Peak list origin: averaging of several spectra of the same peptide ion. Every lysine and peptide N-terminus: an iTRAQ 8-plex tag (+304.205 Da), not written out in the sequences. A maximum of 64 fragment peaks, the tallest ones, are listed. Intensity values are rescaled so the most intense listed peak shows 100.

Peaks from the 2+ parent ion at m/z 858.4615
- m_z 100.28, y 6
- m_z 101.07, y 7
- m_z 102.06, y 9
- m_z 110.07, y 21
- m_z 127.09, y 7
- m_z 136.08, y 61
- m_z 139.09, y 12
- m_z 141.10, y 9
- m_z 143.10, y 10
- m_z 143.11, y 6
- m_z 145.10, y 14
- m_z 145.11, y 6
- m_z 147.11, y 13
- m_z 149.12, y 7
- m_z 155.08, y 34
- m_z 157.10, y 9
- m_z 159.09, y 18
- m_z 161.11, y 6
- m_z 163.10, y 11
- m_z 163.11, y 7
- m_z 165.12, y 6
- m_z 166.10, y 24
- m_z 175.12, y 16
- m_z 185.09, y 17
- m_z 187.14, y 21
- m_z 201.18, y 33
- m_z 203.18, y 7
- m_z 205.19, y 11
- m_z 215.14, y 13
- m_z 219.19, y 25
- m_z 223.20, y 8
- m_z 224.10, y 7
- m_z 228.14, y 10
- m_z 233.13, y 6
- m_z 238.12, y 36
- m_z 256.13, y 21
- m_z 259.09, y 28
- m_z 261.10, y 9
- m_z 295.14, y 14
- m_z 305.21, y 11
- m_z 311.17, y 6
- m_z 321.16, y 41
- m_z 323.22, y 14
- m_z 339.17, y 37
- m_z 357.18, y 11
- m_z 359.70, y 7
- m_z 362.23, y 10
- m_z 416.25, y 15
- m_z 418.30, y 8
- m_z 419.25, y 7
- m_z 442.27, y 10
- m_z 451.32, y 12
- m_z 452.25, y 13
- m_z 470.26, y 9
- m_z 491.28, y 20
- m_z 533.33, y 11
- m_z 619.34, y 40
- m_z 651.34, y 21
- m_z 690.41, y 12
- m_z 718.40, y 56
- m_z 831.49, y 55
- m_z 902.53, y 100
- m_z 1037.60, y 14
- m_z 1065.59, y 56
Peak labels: y6 (651.34); b1 +G (362.23); b2 +E (491.28); b3 +Q (619.34); b4 +V (718.40); b5 +L (831.49); b6 +A (902.53); b7 +Y (1065.59); a4 (690.41); a7 (1037.60); internal PGT-H2O (238.12); internal PGT (256.13); internal EQV-H2O (339.17); internal EQV (357.18); internal EQVL (470.26); Q immonium (101.07); E immonium (102.06); Y immonium (136.08); cleaved tag (305.21)
Best hit: GEQVLAYPGTTLY
Estimated probability: 0.99
Close rivals: none close
Modifications: only the fixed ones | Molecular formula: C72[13C]7H122N17[15N]O24 | Matched intensity: 50% | From protein: Quinone-dependent D-lactate dehydrogenase (dld, P06149) | Position in protein: 113-125 | Protein's organism: Escherichia coli

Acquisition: This sample is of Escherichia coli origin. Fragmentation method: HCD.